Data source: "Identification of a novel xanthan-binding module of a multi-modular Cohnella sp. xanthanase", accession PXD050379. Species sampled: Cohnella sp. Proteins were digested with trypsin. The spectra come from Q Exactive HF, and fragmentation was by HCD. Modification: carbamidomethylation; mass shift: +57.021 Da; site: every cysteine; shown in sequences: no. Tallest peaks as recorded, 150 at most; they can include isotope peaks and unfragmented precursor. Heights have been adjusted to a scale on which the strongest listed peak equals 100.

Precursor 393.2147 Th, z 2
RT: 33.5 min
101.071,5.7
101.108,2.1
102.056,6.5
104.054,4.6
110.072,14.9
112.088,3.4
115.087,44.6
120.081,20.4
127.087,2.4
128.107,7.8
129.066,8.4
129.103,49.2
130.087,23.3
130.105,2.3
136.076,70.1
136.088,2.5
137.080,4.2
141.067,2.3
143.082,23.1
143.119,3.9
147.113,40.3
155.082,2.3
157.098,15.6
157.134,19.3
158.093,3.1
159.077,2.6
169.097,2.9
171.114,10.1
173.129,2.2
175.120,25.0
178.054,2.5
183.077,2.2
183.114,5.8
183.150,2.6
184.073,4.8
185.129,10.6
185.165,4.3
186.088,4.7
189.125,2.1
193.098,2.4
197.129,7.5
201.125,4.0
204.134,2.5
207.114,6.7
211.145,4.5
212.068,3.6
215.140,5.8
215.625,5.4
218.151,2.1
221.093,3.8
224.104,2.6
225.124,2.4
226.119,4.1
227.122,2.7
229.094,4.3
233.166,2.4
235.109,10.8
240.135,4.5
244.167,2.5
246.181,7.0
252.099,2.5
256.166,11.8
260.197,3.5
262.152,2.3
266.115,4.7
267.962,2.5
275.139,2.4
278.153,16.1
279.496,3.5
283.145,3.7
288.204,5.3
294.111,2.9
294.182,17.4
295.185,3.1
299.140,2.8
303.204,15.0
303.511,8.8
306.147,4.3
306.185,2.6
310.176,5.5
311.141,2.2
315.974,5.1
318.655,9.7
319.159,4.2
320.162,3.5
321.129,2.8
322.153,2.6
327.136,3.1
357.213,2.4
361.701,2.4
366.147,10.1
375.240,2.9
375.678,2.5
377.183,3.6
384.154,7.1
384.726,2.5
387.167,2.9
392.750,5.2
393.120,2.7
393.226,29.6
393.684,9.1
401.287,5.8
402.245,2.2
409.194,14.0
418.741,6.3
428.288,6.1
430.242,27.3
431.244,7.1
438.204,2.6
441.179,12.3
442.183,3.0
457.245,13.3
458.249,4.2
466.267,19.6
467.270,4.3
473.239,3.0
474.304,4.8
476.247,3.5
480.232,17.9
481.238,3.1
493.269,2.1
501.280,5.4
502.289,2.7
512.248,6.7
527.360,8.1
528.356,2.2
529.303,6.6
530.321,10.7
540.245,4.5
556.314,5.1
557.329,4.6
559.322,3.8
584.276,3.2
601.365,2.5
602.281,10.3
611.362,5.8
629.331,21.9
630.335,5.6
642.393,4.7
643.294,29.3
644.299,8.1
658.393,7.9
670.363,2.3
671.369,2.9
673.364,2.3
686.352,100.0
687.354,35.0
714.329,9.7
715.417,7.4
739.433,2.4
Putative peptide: VGYYGVK
Assignment confidence: 0.99
PTMs: none; Formula: C38H56N8O10; Theoretical neutral mass: 784.4119 Da; Precursor mass error: +3.7 ppm; Share of listed intensity explained: 36%; Backbone bonds with an ion: 6 of 6; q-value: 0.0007; From protein: Protein translocase subunit SecD (secD, A0ABT6TDK3); Location: 403-409
Peak annotations: imm. K = 101.108 | a2 = 129.103 | y1-NH3 = 130.087 | a2 isotope = 130.105 | imm. Y = 136.076 | imm. Y isotope = 137.080 | y1 = 147.113 | b2 = 157.098 | y4-NH3^2 = 225.124 | y2 = 246.181 | y3 = 303.204 | internal-YGV = 320.162 | internal-GYY = 384.154 | internal-GYYG = 441.179 | internal-GYYG isotope = 442.183 | y4 = 466.267 | y4 isotope = 467.270 | a5 = 512.248 | b5 = 540.245 | y5 = 629.331 | y5 isotope = 630.335 | y6 = 686.352 | y6 isotope = 687.354